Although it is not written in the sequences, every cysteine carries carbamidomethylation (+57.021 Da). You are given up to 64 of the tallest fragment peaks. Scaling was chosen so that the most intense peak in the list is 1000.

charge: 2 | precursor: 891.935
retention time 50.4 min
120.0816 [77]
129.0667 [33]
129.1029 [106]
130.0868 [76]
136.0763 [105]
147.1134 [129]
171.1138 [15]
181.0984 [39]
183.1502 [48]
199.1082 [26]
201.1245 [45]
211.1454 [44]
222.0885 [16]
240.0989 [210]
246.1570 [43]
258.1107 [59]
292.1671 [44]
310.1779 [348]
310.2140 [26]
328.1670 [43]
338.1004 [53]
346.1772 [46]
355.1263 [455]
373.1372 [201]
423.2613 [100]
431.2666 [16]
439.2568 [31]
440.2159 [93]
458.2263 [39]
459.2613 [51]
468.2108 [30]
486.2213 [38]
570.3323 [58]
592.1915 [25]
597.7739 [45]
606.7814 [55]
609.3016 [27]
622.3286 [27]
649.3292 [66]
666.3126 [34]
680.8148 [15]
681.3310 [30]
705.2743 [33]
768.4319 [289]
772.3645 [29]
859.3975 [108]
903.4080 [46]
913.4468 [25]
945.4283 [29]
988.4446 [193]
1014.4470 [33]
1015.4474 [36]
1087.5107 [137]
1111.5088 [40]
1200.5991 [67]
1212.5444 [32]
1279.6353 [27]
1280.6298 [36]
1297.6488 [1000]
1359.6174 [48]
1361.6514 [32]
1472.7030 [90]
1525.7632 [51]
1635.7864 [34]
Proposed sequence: EQDIPLVESYSFEAR [secure]
Modifications: none
Calculated mass: 1781.8472 Da
Intensity explained: 57%
From protein: Zinc finger MYND domain-containing protein 19 (ZMYND19, Q96E35)
Location: 25-39
Organism: Homo sapiens
Annotated peaks: y_2 +AR 246.1570; y_5 +SFE 609.3016; y_6 +Y 772.3645; y_7 +S 859.3975; y_8 +E 988.4446; y_9 +V 1087.5107; y_10 +L 1200.5991; y_11 +P 1297.6488; y_11^2 649.3292; y_13 +DI 1525.7632; b_2 +EQ 258.1107; b_3 +D 373.1372; b_4 +I 486.2213; y_11-H2O 1279.6353; y_11-NH3 1280.6298; b_2-H2O 240.0989; b_3-H2O 355.1263; b_4-H2O 468.2108; a_4 458.2263; int IP-CO 183.1502; int IP 211.1454; int PLV 310.2140; int DIPL 439.2568; F immonium 120.0816; Y immonium 136.0763

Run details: This sample is of Homo sapiens origin. Note that fragmentation was by HCD.